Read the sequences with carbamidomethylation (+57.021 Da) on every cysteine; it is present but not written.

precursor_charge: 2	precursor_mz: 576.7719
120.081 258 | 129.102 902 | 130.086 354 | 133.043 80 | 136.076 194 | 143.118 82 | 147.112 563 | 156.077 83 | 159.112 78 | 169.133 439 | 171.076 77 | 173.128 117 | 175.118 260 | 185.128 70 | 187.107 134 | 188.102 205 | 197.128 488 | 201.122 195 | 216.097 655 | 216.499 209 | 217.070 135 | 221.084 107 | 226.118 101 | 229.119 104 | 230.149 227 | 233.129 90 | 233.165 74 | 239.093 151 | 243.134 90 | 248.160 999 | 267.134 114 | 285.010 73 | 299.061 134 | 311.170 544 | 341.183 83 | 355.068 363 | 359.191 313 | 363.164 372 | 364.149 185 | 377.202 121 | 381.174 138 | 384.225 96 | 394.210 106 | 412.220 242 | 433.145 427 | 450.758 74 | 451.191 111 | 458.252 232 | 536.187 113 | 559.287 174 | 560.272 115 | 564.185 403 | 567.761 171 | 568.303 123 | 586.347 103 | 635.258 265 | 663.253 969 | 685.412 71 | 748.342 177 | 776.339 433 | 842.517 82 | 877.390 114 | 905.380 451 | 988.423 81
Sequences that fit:
- HGTDMVIETK and a sodium ion in place of a proton (+21.982 Da), position not fixed by the fragments [probable]
Precursor neutral mass: 1151.529 Da
Fragment ions: 248.160: y2 | 663.253: b6 | 129.102: y1-H2O | 147.112: y1 | 905.380: b8 | 776.339: b7 | 433.145: b4 | 564.185: b5 | 130.086: y1-NH3 | 359.191: y3-H2O | 635.258: a6 | 230.149: y2-H2O | 748.342: a7 | 567.761: precursor-H2O++ | 377.202: y3 | 877.390: a8 | 536.187: a5 | 988.423: b9-H2O

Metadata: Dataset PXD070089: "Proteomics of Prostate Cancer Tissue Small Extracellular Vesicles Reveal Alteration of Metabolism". Sample organism: Mus musculus. The study compares the proteome of small extracellular vesicles isolated from orthotopic prostate tumours in nude mice with those from normal prostate tissue, to find metabolic changes linked to prostate cancer. Tumours came from implanted luciferase-labelled prostate cancer cells, and tissues were harvested after four weeks. Conditions of this sample: material: prostate tissue small extracellular vesicles; extract: ultracentrifugation with iodixanol density cushion. Digestion enzyme: trypsin. Data were collected with HCD fragmentation on Q Exactive HF.